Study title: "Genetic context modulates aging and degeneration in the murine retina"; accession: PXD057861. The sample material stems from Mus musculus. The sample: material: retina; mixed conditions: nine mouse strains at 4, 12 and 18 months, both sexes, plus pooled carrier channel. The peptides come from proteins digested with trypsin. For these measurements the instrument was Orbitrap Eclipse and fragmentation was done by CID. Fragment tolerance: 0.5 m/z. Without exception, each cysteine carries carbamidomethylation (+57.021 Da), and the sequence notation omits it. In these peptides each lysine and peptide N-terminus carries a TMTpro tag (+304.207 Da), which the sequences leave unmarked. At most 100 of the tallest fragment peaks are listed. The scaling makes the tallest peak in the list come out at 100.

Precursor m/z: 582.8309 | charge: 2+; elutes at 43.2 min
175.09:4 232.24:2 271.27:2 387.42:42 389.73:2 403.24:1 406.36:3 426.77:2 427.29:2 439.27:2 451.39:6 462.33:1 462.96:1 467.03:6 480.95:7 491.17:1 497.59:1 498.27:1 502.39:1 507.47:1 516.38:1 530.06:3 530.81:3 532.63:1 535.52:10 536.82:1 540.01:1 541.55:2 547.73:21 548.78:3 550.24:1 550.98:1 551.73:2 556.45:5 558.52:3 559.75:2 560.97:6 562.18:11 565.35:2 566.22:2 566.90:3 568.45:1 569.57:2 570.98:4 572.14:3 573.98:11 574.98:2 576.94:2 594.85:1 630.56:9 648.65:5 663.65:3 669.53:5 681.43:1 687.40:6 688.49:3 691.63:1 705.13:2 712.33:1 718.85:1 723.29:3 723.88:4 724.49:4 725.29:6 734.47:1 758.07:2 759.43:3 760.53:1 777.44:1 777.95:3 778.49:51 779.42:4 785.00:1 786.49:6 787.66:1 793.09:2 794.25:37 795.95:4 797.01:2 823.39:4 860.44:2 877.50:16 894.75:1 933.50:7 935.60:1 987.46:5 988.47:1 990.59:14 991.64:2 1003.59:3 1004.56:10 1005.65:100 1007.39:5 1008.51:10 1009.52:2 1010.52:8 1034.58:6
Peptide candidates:
- TEQDVLR (98%)
Modified residues: only the fixed ones
Chemical formula: C43[13C]7H86N12[15N]2O17
Calculated monoisotopic mass: 1163.6471 Da
Cleavages seen: 6 of 6
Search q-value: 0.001
Species: Mus musculus
Termini: one end was not made by the enzyme
Residues whose order the peaks leave open: none
Peak identities: 175.09 [y1]; 387.42 [y3]; 406.36 [b1]; 535.52 [b2]; 573.98 [prec-H2O^2]; 630.56 [y5]; 663.65 [b3]; 759.43 [y6]; 778.49 [b4]; 779.42 [b4+i]; 860.44 [b5-NH3]; 877.50 [b5]; 990.59 [b6]; 991.64 [b6+i]